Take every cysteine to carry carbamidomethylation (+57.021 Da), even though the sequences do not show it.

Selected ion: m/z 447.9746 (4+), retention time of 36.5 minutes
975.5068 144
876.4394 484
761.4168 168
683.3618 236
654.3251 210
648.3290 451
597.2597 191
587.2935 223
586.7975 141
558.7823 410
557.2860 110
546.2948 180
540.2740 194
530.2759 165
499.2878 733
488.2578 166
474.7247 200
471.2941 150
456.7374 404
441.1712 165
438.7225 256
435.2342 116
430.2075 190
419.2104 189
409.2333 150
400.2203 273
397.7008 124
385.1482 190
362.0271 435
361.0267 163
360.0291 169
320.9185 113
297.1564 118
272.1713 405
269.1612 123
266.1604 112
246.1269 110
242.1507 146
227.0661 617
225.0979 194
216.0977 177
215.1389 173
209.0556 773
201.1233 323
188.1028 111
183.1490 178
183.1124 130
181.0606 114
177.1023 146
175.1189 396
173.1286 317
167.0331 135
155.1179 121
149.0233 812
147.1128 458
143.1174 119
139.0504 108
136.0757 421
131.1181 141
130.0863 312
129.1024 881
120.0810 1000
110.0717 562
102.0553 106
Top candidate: SHTDVGLLEYQHHPR
Certainty: very high
Calculated monoisotopic mass: 1787.8703 Da
Mass error: -0.6 ppm
Share of listed intensity explained: 19%
Backbone bonds with an ion: 9 of 14
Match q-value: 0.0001
Source protein: Nuclear receptor corepressor 2 (Ncor2, Q9WU42)
Species: Mus musculus
Precursor neutral mass: 1787.869 Da
Stretches of unproven order: S1-H2, T3-D4, V5-G6, L8-E9, Y10-Q11
Assigned peaks:
975.5068 144 "?"
876.4394 484 "?"
761.4168 168 "?"
683.3618 236 "?"
654.3251 210 "?"
648.3290 451 "?"
597.2597 191 "b6"
587.2935 223 "?"
586.7975 141 "?"
558.7823 410 "?"
557.2860 110 "?"
546.2948 180 "y4"
540.2740 194 "y8^2+"
530.2759 165 "?"
499.2878 733 "?"
488.2578 166 "?"
474.7247 200 "y7-18^2+"
471.2941 150 "?"
456.7374 404 "?"
441.1712 165 "b4"
438.7225 256 "?"
435.2342 116 "?"
430.2075 190 "?"
419.2104 189 "y6^2+"
409.2333 150 "y3"
400.2203 273 "?"
397.7008 124 "?"
385.1482 190 "?"
362.0271 435 "?"
361.0267 163 "?"
360.0291 169 "?"
320.9185 113 "?"
297.1564 118 "?"
272.1713 405 "y2"
269.1612 123 "?"
266.1604 112 "?"
246.1269 110 "?"
242.1507 146 "?"
227.0661 617 "?"
225.0979 194 "b2"
216.0977 177 "?"
215.1389 173 "?"
209.0556 773 "?"
201.1233 323 "?"
188.1028 111 "?"
183.1490 178 "?"
183.1124 130 "?"
181.0606 114 "?"
177.1023 146 "?"
175.1189 396 "y1"
173.1286 317 "?"
167.0331 135 "?"
155.1179 121 "?"
149.0233 812 "?"
147.1128 458 "?"
143.1174 119 "?"
139.0504 108 "?"
136.0757 421 "Imm-Y"
131.1181 141 "?"
130.0863 312 "?"
129.1024 881 "?"
120.0810 1000 "?"
110.0717 562 "Imm-H"
102.0553 106 "Imm-E"

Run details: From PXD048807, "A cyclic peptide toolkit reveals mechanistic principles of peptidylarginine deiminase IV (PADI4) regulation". Sample species: Mus musculus. Conditions of this sample: strain: E14 mouse embryonic stem cells; material: cell lysate; genotype: stable expression of human PADI4; extract: cyclic peptide pull-down. The proteins had been digested by trypsin. Acquired on Q Exactive with HCD.